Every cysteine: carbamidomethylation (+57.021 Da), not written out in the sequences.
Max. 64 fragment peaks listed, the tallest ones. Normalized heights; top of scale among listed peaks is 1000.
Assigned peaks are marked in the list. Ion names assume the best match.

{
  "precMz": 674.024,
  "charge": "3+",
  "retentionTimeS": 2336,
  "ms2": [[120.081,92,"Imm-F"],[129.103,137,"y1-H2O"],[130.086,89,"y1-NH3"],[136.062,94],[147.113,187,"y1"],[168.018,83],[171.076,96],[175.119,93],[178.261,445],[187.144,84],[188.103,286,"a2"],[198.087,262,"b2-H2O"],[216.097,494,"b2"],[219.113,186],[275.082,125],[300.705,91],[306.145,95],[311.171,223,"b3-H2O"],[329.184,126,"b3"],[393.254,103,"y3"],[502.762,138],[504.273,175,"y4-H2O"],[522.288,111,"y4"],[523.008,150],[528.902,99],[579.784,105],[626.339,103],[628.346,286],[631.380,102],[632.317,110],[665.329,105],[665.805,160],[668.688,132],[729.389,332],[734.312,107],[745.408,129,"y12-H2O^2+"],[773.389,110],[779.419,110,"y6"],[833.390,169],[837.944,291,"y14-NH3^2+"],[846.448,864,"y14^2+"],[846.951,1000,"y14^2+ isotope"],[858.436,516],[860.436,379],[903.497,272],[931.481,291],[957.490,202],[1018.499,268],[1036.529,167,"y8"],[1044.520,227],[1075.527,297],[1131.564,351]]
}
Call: NTLPSKETIEQEKEFVK
How sure: very likely
Modifications: none; Chemical formula: C89H146N22O31; Share of listed intensity explained: 43%; Backbone bonds with an ion: 7 of 16; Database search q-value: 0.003; Source protein: Thymosin beta 15a (Tmsb15a, A2AEH9); Residues: 61-77; Organism: Mus musculus; Neutral mass: 2019.050 Da; Order not shown by the fragments: N1-T2, P4-I9, E10-Q11, E12-K13, F15-V16

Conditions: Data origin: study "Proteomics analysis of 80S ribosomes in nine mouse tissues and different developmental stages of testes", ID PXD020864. The biological source of the sample is Mus musculus. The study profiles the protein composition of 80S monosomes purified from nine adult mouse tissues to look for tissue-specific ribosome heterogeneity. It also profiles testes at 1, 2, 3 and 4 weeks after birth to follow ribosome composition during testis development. Experimental condition: material: testis; time: adult; extract: 80S ribosome (monosome) proteins. Digest: trypsin. Spectra were recorded on Orbitrap Fusion Lumos using HCD fragmentation.